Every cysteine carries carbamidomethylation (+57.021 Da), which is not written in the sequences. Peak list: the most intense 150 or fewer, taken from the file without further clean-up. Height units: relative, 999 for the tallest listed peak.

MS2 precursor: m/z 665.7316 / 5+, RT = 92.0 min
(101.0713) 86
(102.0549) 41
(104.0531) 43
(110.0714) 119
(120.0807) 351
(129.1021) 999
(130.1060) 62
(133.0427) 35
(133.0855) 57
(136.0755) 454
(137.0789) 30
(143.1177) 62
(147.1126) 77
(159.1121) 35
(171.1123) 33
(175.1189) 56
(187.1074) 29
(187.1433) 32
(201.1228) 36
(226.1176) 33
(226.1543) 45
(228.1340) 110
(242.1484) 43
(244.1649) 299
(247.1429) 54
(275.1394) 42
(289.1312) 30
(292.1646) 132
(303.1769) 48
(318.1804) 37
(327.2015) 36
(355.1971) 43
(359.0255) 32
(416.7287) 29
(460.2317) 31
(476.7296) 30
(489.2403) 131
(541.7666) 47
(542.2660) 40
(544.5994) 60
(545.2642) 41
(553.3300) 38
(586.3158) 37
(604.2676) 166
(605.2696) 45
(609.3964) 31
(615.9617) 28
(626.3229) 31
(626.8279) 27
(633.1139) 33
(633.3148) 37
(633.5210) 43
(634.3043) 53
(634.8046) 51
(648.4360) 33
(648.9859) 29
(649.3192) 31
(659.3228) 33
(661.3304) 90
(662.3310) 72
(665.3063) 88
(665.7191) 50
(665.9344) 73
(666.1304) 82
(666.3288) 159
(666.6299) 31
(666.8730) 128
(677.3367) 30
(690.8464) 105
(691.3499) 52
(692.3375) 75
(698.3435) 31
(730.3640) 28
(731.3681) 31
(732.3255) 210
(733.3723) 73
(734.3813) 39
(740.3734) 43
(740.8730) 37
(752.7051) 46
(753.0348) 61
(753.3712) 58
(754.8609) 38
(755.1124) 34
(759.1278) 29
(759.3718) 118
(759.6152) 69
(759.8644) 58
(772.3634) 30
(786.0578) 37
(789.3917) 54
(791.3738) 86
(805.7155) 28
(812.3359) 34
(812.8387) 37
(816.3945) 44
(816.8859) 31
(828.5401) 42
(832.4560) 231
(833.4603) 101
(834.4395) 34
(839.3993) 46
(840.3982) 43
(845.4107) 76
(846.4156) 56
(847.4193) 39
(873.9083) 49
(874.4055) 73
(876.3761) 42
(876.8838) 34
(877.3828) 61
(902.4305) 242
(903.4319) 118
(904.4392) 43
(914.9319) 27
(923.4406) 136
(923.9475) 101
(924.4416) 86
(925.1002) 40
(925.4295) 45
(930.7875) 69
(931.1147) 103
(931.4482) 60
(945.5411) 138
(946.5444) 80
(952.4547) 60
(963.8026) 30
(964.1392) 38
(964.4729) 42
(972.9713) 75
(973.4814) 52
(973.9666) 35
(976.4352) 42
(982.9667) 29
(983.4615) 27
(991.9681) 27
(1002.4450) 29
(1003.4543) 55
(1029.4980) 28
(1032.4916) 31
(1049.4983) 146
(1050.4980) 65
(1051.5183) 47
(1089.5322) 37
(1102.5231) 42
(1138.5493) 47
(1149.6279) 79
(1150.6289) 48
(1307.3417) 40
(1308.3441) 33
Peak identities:
147.1126,y1 +K
244.1649,y2 +P
187.1074,y3++ +E
661.3304,y5 +CK
789.3917,y6 +Q
952.4547,y7 +Y
476.7296,y7++
1051.5183,y8 +V
1138.5493,y9 +S
626.3229,y10++ +I
759.3718,y12++ +HE
816.3945,y13++ +N
544.5994,y13+++
873.9083,y14++ +D
923.4406,y15++ +V
615.9617,y15+++
930.7875,y23+++
963.8026,y24+++ +V
633.1139,y27^5 +KGS
292.1646,b2 +YK
541.7666,b9++
634.3043,b11++ +GQ
690.8464,b12++ +L
740.3734,b13++ +V
972.9713,b17++
648.9859,b17+++
129.1021,y1-H2O
226.1543,y2-H2O
355.1971,y3-H2O
242.1484,y4-H2O++
772.3634,y6-NH3
914.9319,y15-NH3++
275.1394,b2-NH3
731.3681,b13-H2O++
101.0713,Imm-Q
102.0549,Imm-E
110.0714,Imm-H
120.0807,Imm-F
133.0427,Imm-C(cam)
136.0755,Imm-Y
130.1060,y1-H2O M+1
137.0789,Imm-Y M+1
542.2660,b9++ M+1
626.8279,y10++ M+1
633.3148,y27^5 M+1
633.5210,y27^5 M+2
634.8046,b11++ M+1
649.3192,b17+++ M+1
662.3310,y5 M+1
691.3499,b12++ M+1
740.8730,b13++ M+1
874.4055,y14++ M+1
923.9475,y15++ M+1
924.4416,y15++ M+2
931.1147,y23+++ M+1
931.4482,y23+++ M+2
964.1392,y24+++ M+1
964.4729,y24+++ M+2
973.4814,b17++ M+1
Call: YKGSVEFRN(deam)GQLVVDNHEISVYQCKEPK (highly likely, 95%)
Modified residues: deamidation on N9
Molecular formula: C146H226N40O47S
Matched intensity: 49%
Source protein: Glyceraldehyde-3-phosphate dehydrogenase, testis-specific (GAPDHS, O14556)
Species: Homo sapiens
Precursor neutral mass: 3323.622 Da

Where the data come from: The biological source of the sample is Homo sapiens. Sample conditions: material: ejaculated spermatozoa. The peptides result from digestion with trypsin. These are HCD spectra.